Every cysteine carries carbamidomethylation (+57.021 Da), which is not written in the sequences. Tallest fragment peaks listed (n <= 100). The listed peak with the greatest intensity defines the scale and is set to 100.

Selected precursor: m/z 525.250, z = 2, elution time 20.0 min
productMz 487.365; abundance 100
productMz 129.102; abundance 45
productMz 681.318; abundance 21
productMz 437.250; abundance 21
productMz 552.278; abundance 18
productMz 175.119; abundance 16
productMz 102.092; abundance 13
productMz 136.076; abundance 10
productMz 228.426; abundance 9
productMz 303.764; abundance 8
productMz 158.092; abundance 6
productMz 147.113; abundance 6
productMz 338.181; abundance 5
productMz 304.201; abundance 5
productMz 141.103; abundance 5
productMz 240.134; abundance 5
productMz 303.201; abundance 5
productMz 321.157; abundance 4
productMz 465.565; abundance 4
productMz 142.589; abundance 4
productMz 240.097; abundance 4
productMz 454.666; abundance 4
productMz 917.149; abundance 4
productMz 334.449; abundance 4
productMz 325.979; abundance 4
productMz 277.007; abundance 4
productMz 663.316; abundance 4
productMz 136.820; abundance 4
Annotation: 175.119 [y(1)]; 338.181 [y(2)]; 437.250 [y(3)]; 552.278 [y(4)]; 681.318 [y(5)]; 158.092 [y(1)-NH3]; 321.157 [y(2)-NH3]; 663.316 [y(5)-H2O]; 136.076 [imm(Y)]
Peptide candidates:
1) (-17.03)-QEKEDVYR, 99%
Modifications: cyclisation to pyroglutamate on the N-terminus
Elemental formula: C45H68N12O17
Theoretical neutral mass: 1048.4825 Da
Explained intensity: 31%
Bonds covered: 5 of 7
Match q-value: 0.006
Observed mass: 1048.485 Da
Residues the ladder does not order: Q1-K3

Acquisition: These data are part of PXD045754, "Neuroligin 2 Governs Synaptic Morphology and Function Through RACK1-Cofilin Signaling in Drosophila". Sample: Drosophila melanogaster. Digestion was done with trypsin. Instrument: Q Exactive (fragmentation by HCD).